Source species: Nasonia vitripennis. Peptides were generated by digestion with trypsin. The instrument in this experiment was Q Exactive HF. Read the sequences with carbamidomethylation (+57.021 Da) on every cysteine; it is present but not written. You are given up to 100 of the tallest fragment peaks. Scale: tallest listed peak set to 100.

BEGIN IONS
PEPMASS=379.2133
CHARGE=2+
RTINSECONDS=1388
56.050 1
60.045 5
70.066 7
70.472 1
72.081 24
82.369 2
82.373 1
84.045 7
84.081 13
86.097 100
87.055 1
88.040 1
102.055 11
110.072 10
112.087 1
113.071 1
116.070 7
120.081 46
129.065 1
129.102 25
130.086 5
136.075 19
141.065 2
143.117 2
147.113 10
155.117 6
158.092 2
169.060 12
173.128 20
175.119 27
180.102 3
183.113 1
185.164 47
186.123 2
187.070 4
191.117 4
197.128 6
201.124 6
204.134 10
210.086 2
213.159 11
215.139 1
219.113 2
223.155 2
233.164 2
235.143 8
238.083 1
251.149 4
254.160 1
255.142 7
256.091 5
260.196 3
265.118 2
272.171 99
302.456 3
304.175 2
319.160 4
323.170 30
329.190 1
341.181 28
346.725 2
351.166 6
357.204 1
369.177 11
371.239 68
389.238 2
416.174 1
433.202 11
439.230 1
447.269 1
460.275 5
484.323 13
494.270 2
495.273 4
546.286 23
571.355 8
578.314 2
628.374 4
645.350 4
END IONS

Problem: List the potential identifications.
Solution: EGSIVPR
Estimated confidence: 99%
Runners-up: n/a

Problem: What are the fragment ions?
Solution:
  60.045 immonium S
  70.066 immonium P
  72.081 immonium V
  84.045 immonium E-H2O
  86.097 immonium L/I
  102.055 a1+
  112.087 immonium R-NH3
  158.092 y1-NH3+
  169.060 b2-H2O+
  173.128 int(SI-CO)
  175.119 y1+
  183.113 int(SI-H2O)
  185.164 int(IV-CO)
  187.070 b2+
  197.128 int(VP)
  201.124 int(SI)
  213.159 int(IV)
  254.160 y2-H2O+
  255.142 y2-NH3+
  256.091 b3-H2O+
  272.171 y2+
  369.177 b4-H2O+
  371.239 y3+
  484.323 y4+
  571.355 y5+
  628.374 y6+

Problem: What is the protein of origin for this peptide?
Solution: Glucosidase II subunit alpha (A0A7M6URH4), residues 789 to 795.

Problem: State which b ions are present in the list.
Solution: b2.